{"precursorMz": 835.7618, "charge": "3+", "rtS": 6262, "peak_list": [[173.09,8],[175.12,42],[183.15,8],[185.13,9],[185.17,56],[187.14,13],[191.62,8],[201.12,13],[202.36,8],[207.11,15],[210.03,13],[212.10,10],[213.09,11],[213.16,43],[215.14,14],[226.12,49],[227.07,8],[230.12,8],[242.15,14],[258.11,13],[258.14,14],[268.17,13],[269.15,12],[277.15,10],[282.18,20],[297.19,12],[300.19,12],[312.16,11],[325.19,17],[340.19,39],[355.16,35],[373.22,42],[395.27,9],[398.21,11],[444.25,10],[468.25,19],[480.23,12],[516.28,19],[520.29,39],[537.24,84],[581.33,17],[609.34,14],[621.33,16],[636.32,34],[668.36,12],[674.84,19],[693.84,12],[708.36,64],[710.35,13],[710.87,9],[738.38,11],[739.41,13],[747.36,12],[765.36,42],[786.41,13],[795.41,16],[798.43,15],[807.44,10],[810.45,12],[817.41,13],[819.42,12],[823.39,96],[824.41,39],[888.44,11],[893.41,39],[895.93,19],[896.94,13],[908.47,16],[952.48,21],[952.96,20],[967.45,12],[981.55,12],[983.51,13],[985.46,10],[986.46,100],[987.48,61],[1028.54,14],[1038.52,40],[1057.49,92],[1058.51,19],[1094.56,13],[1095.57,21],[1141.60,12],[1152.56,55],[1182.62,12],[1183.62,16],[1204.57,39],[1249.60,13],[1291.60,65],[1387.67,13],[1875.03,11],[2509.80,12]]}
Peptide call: LVSIGYPQELLSFAYDSTFPTR as its M+1 isotope, probability 90%
Formula: C117H174N26O35 | Share of listed intensity explained: 40% | Protein match: Cytosolic purine 5'-nucleotidase (NT5C2, P49902) | Protein positions: 77-98 | Measured neutral mass: 2504.264 Da (M+1 peak)
Peaks accounted for:
y1 175.12
a2 185.17
b2 213.16
SIG internal 258.14
b3-H2O 282.18
b3 300.19
PQE internal 355.16
y3 373.22
b4-H2O 395.27
PQEL internal 468.25
y4 520.29
PQELL internal 581.33
y5 621.33
y12-H2O++ 693.84
y6 708.36
y7 823.39
y8 986.46
y9 1057.49
y10 1204.57
y11 1291.60
y12-NH3 1387.67

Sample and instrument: The specimen is from Homo sapiens. Sample conditions: material: lung tissue; clinical group: lung adenocarcinoma tumor; method: nanoLC-MS/MS, Q Exactive Plus, data-dependent, label-free. The proteins underwent trypsin digestion. The spectra were recorded with HCD fragmentation.